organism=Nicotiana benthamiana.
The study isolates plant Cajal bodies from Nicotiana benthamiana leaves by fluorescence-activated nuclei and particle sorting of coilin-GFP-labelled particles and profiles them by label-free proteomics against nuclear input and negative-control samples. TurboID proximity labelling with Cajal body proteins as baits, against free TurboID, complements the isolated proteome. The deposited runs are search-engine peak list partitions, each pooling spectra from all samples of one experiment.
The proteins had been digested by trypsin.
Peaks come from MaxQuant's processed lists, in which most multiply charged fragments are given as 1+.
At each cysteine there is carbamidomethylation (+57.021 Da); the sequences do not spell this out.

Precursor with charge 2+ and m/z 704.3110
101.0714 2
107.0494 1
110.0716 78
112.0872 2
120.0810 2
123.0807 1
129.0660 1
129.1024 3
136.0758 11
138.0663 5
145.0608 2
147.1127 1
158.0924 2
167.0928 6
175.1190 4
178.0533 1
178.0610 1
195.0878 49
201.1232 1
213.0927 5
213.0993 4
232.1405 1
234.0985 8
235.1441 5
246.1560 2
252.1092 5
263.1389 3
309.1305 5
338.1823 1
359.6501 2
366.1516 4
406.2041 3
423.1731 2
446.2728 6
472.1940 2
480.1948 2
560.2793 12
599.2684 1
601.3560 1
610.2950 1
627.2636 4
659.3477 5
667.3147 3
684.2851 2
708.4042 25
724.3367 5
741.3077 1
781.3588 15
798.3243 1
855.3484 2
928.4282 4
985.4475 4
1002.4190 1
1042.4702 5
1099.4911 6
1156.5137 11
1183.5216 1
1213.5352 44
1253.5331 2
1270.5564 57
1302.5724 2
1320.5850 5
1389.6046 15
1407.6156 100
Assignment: HGGGGGGFGGGGFGSRS (confidence 99%)
Elemental formula: C58H82N22O20
Matched intensity: 77%
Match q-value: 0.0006
Protein match: Keratin, type II cytoskeletal 2 epidermal (KRT2, P35908)
Protein positions: 46-62
Peptide ends: one end was not made by the enzyme
Order not shown by the fragments: G14-R16
Assignments: 406.2041 is y4, 610.2950 is y6 +GF, 667.3147 is y7 +G, 724.3367 is y8 +G, 781.3588 is y9 +G, 928.4282 is y10 +F, 985.4475 is y11 +G, 1042.4702 is y12 +G, 1099.4911 is y13 +G, 1156.5137 is y14 +G, 1213.5352 is y15 +G, 1270.5564 is y16 +G, 195.0878 is b2 +HG, 252.1092 is b3 +G, 309.1305 is b4 +G, 366.1516 is b5 +G, 423.1731 is b6 +G, 480.1948 is b7 +G, 627.2636 is b8 +F, 684.2851 is b9 +G, 741.3077 is b10 +G, 798.3243 is b11 +G, 855.3484 is b12 +G, 1002.4190 is b13 +F, 1302.5724 is b16 +GSR, 1253.5331 is y16-NH3, 234.0985 is b3-H2O, 167.0928 is a2, 599.2684 is a8, 1407.6156 is p, 145.0608 is internal GS, 110.0716 is imm H, 112.0872 is imm R-NH3, 120.0810 is imm F